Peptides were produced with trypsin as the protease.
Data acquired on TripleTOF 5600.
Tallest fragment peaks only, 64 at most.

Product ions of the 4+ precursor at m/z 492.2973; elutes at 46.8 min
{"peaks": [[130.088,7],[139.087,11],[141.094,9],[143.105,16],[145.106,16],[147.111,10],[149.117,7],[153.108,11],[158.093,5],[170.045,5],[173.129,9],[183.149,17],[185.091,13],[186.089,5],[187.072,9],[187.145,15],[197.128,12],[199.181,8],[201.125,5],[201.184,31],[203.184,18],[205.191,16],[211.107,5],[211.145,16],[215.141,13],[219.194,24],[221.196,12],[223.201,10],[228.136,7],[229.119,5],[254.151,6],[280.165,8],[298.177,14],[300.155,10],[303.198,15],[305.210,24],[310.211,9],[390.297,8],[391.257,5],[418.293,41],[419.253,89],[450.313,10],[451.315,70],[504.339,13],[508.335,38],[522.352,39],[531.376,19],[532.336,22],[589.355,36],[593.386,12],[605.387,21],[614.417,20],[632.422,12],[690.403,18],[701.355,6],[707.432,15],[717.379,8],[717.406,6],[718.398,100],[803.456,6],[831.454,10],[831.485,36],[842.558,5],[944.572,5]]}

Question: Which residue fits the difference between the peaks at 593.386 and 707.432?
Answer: A difference of 114.046 is observed; it matches asparagine (N), residue mass 114.043.

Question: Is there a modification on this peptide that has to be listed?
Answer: Yes, it carries an iTRAQ 8-plex tag on the N-terminus and an iTRAQ 8-plex tag on K13.

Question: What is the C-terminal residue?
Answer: K = lysine.

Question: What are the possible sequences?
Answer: {"[iTRAQ8plex]-NLGELITTLNAAK[iTRAQ8plex]": 0.99}

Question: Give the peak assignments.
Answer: 451.32 = y1; 522.35 = y2; 593.39 = y3; 707.43 = y4; 419.25 = b1; 532.34 = b2; 589.36 = b3; 718.40 = b4; 831.49 = b5; 944.57 = b6; 690.40 = y4-NH3; 391.26 = a1; 504.34 = a2; 187.07 = GE internal; 300.16 = LGE internal; 305.21 = intact tag

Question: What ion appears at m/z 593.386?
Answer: At m/z 593.386: y3, corresponding to the last 3 residues (AAK), charge 1+.